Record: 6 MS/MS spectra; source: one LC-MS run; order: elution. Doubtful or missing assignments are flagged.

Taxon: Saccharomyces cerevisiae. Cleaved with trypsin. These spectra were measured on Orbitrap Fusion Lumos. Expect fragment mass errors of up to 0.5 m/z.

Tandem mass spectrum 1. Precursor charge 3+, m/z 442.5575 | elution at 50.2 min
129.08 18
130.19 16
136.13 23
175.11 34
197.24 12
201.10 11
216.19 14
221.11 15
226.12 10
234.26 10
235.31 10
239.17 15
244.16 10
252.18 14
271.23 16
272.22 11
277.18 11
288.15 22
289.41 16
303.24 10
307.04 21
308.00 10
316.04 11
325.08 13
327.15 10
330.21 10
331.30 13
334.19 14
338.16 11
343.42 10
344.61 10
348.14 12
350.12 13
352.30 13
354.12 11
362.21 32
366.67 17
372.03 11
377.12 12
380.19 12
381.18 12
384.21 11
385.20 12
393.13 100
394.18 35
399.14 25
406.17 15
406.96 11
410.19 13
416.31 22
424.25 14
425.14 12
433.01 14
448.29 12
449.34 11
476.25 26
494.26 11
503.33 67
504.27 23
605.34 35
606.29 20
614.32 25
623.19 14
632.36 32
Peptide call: EIHNEAESQLR
Est. probability: 0.98
Competing matches: none
Elemental formula: C54H88N18O21 | Monoisotopic mass: 1324.6371 Da | Protein match: Fatty acid synthase subunit alpha (FAS2, P19097) | Order taken from the database: E1-H3, E5-A6
Fragment annotation: {"175.11": "y1", "288.15": "y2", "416.31": "y3", "503.33": "y4", "632.36": "y5", "380.19": "b3", "494.26": "b4", "271.23": "y2-NH3", "476.25": "b4-H2O", "605.34": "b5-H2O", "352.30": "y6++ or a3", "362.21": "b3-H2O or y9+++", "504.27": "y4 iso1"}

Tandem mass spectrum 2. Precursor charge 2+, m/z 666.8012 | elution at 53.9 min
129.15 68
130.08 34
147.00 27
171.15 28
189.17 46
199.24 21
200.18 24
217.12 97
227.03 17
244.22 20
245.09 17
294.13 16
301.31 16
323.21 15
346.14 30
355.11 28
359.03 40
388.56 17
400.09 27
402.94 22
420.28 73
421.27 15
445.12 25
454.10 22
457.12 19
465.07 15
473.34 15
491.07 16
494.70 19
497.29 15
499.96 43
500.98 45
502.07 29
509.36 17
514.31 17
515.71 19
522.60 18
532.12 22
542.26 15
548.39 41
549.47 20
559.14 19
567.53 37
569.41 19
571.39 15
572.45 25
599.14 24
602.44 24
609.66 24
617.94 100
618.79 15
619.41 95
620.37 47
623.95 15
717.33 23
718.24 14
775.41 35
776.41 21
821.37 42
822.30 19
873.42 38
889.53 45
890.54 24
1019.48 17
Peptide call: TDENGVAKGS(+79.97)FK
Est. probability: 0.99
Competing matches: none
Elemental formula: C53H86N15O23P | Monoisotopic mass: 1331.5759 Da | Protein match: Superoxide dismutase [Cu-Zn] (SOD1, P00445) | Order taken from the database: T1-D2, G5-V6, A7-S10
Fragment annotation: {"147.00": "y1", "294.13": "y2", "717.33": "y6", "359.03": "y6++", "873.42": "y8", "217.12": "b2", "346.14": "b3", "129.15": "y1-H2O", "420.28": "y4-H3PO4", "548.39": "y5-H3PO4", "619.41": "y6-H3PO4", "775.41": "y8-H3PO4", "889.53": "y9-H3PO4", "567.53": "y11-H3PO4++", "599.14": "b6-NH3", "189.17": "a2", "617.94": "precursor-H3PO4++", "421.27": "y4-H3PO4 iso1", "549.47": "y5-H3PO4 iso1", "620.37": "y6-H3PO4 iso1", "776.41": "y8-H3PO4 iso1", "890.54": "y9-H3PO4 iso1"}

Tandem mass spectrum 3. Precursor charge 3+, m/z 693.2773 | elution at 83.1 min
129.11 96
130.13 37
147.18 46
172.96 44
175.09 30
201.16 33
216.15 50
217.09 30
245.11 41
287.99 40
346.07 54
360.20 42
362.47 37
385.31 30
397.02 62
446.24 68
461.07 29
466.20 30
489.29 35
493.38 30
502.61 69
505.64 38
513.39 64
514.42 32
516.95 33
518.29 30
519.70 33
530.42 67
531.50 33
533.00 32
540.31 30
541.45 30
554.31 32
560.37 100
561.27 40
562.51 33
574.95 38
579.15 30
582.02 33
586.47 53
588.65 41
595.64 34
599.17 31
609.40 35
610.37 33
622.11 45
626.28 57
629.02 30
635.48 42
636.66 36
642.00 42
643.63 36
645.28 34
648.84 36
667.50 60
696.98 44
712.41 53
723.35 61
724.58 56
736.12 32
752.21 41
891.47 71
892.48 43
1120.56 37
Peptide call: GDDEDDDVDLVS(+79.97)PHENAR
Est. probability: 0.99
Competing matches: none
Elemental formula: C79H121N24O40P | Monoisotopic mass: 2076.7910 Da | Protein match: ATPase histone chaperone YTA7 (YTA7, P40340) | Order taken from the database: G1-D2, E4-V8, D9-S12, N16-A17
Fragment annotation: {"175.09": "y1", "360.20": "y3", "489.29": "y4", "626.28": "y5", "723.35": "y6", "609.40": "y10++", "172.96": "b2", "287.99": "b3", "891.47": "y8-H3PO4", "579.15": "b16-H3PO4+++", "892.48": "y8-H3PO4 iso1"}

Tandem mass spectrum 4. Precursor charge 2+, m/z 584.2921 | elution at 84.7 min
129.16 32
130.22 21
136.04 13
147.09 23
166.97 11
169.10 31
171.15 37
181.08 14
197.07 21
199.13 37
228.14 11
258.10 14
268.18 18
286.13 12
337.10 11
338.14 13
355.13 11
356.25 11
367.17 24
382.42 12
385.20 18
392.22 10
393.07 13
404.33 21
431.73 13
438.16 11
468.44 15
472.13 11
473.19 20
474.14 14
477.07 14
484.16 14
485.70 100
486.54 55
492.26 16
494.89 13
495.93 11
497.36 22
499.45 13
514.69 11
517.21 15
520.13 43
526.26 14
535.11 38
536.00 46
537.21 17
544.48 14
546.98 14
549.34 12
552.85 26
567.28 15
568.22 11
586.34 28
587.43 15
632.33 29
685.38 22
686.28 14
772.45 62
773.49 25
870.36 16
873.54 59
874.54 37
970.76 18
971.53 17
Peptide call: VPTSVLS(+79.97)GAEK
Est. probability: 0.98
Competing matches: none
Elemental formula: C47H83N12O20P | Monoisotopic mass: 1166.5584 Da | Protein match: Myosin tail region-interacting protein MTI1 (BBC1, P47068) | Order taken from the database: V1-P2, G8-E10
Fragment annotation: {"147.09": "y1", "404.33": "y4", "286.13": "y5++", "392.22": "y7++", "870.36": "y8", "197.07": "b2", "385.20": "b4", "484.16": "b5", "129.16": "y1-H2O", "258.10": "y2-H2O", "473.19": "y5-H3PO4", "586.34": "y6-H3PO4", "685.38": "y7-H3PO4", "772.45": "y8-H3PO4", "873.54": "y9-H3PO4", "367.17": "b4-H2O", "169.10": "a2", "535.11": "precursor-H3PO4++", "773.49": "y8-H3PO4 iso1", "874.54": "y9-H3PO4 iso1"}

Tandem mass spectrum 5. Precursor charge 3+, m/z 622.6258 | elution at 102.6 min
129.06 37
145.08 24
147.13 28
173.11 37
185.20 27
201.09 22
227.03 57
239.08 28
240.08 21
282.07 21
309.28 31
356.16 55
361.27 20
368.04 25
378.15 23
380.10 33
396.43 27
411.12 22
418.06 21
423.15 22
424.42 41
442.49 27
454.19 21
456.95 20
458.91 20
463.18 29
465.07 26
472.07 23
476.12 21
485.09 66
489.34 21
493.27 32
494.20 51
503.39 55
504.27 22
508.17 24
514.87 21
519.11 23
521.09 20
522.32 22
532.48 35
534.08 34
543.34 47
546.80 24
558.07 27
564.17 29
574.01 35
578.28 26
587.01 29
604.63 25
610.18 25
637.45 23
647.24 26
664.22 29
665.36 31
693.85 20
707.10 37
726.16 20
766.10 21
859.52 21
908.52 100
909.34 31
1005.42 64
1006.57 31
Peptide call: TALS(+79.97)VGT(+79.97)APPFSTNSKK
Est. probability: 0.85
Competing matches: none
Elemental formula: C75H126N20O31P2 | Monoisotopic mass: 1864.8373 Da | Protein match: mRNA-binding protein PUF3 (PUF3, Q07807) | Order taken from the database: T1-A2, L3-S4, V5-A8, P10-F11, S12-T13, N14-K16
Fragment annotation: {"147.13": "y1", "476.12": "y4", "664.22": "y6", "908.52": "y8", "1005.42": "y9", "503.39": "y9++", "707.10": "y13++", "472.07": "y13+++", "173.11": "b2", "129.06": "y1-H2O", "454.19": "b5-H3PO4", "145.08": "a2", "647.24": "y6-NH3 or b13-H3PO4++", "909.34": "y8 iso1", "1006.57": "y9 iso1"}

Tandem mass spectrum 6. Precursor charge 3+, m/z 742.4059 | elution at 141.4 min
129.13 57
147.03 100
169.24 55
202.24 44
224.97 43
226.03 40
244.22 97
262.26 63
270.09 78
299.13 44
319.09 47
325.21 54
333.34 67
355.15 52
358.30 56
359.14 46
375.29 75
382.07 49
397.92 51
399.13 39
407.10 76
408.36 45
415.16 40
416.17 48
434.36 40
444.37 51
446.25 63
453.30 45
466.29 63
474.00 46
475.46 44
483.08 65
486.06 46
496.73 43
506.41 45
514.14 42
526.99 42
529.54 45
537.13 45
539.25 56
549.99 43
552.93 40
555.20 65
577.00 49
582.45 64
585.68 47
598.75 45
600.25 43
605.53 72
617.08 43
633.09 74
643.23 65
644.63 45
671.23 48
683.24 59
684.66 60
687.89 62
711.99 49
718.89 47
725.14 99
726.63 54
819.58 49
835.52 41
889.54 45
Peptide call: GVINFIPGDPVQVTDQVLADK
Est. probability: 0.75
Competing matches: none
Fragment annotation: {"147.03": "y1", "262.26": "y2", "333.34": "y3", "446.25": "y4", "889.54": "y8", "270.09": "b3", "555.20": "b11++", "129.13": "a2 or y1-H2O"}